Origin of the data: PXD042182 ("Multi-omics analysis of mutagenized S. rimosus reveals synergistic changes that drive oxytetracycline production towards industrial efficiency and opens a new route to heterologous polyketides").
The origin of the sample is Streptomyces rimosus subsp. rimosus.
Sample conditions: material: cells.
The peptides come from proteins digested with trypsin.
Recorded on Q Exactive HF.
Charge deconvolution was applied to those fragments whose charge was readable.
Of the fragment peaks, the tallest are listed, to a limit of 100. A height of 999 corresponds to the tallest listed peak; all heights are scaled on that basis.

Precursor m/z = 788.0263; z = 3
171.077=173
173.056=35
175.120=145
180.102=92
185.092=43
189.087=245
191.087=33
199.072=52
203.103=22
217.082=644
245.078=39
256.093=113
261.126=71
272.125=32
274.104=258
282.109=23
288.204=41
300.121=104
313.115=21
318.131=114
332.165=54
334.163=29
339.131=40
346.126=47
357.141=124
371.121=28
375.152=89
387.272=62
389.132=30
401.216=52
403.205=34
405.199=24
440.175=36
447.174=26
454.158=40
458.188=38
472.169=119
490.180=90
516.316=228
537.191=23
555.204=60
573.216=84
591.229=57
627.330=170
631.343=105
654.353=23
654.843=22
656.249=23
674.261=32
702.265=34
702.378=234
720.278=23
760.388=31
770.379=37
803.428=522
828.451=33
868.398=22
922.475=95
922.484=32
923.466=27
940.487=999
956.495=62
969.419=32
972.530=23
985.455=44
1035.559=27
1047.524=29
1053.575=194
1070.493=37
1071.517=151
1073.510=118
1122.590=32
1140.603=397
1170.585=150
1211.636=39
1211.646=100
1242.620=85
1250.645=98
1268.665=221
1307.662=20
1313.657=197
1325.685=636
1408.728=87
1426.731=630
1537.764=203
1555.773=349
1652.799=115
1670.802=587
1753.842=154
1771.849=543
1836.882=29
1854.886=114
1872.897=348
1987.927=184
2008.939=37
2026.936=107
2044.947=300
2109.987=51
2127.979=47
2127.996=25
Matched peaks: 175.120 y1+, 288.204 y2+, 387.272 y3+, 516.316 y4+, 631.343 y5+, 702.378 y6+, 803.428 y7+, 940.487 y8+, 1053.575 y9+, 1140.603 y10+, 1211.636 y11+, 1268.665 y12+, 1325.685 y13+, 1426.731 y14+, 1555.773 y15+, 1670.802 y16+, 1771.849 y17+, 1872.897 y18+, 1987.927 y19+, 2044.947 y20+, 1073.510 y21++, 217.082 b2+, 318.131 b3+, 375.152 b4+, 490.180 b5+, 591.229 b6+, 922.475 y8-H2O+, 923.466 y8-NH3+, 1035.559 y9-H2O+, 1122.590 y10-H2O+, 1250.645 y12-H2O+, 1307.662 y13-H2O+, 1408.728 y14-H2O+, 1537.764 y15-H2O+, 1652.799 y16-H2O+, 1753.842 y17-H2O+, 1854.886 y18-H2O+, 985.455 y19-H2O++, 2026.936 y20-H2O+, 2127.979 y21-H2O+, 199.072 b2-H2O+, 300.121 b3-H2O+, 357.141 b4-H2O+, 472.169 b5-H2O+, 573.216 b6-H2O+, 674.261 b7-H2O+, 189.087 a2+, 173.056 GD internal, 185.092 TT-H2O internal, 203.103 TT internal, 245.078 DE internal, 256.093 DTG-H2O internal, 274.104 DTG internal, 346.126 TDE internal, 389.132 DTGD internal, 447.174 TTDE internal
Candidates, best first:
  TDTGDTTDETGGASIHTADEVLR (99%)
Theoretical neutral mass: 2361.0568 Da | Bonds covered: 21 of 22 | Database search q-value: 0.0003 | Organism: Streptomyces rimosus | Precursor neutral mass: 2361.057 Da | Residues whose order the peaks leave open: T1-D2